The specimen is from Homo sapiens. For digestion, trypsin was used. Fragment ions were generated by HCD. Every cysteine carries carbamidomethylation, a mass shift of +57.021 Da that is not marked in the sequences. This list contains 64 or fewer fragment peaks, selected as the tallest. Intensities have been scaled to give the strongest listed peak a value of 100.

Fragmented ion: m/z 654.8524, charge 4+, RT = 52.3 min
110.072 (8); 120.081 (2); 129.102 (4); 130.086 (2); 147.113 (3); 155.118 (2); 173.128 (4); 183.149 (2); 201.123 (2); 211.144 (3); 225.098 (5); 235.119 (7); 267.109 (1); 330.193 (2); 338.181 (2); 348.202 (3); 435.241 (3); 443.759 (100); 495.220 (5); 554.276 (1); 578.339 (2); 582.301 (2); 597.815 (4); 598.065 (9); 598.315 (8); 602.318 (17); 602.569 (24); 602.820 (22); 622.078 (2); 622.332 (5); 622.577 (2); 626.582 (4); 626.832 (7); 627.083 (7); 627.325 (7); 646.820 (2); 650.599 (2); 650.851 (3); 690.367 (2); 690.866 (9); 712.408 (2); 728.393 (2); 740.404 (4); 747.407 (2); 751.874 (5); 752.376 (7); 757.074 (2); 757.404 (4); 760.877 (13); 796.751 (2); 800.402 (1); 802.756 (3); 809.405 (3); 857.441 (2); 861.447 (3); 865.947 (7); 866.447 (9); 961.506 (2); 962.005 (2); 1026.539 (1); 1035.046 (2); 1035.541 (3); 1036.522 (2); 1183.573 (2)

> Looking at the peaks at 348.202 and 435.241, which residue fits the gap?
The difference is 87.039, which corresponds to serine (S), residue mass 87.032.

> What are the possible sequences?
IPHSIFSLNNLHELDLRENNLK
Est. probability: 0.99

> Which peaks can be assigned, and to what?
* 147.11 = y1
* 443.76 = y7²⁺
* 622.33 = y10²⁺
* 690.87 = y11²⁺
* 747.41 = y12²⁺
* 861.45 = y14²⁺
* 961.51 = y16²⁺
* 1035.05 = y17²⁺
* 690.37 = y17³⁺
* 757.07 = y19³⁺
* 802.76 = y20³⁺
* 602.32 = y20⁴⁺
* 626.58 = y21⁴⁺
* 211.14 = b2
* 348.20 = b3
* 435.24 = b4
* 865.95 = b15²⁺
* 129.10 = y1-H2O
* 130.09 = y1-NH3
* 1026.54 = y17-NH3²⁺
* 330.19 = b3-H2O
* 857.44 = b15-NH3²⁺
* 183.15 = a2
* 650.60 = precursor-NH3⁴⁺
* 173.13 = int. SI-CO
* 201.12 = int. SI
* 225.10 = int. HS
* 235.12 = int. PH
* 267.11 = int. HE
* 338.18 = int. HSI
* 495.22 = int. HELD
* 582.30 = int. PHSIF
* 110.07 = imm H
* 120.08 = imm F
* 602.57 = y20⁴⁺+i
* 602.82 = y20⁴⁺+2i
* 626.83 = y21⁴⁺+i
* 627.08 = y21⁴⁺+2i
* 650.85 = precursor-NH3⁴⁺+i
* 757.40 = y19³⁺+i
* 866.45 = b15²⁺+i
* 962.01 = y16²⁺+i
* 1035.54 = y17²⁺+i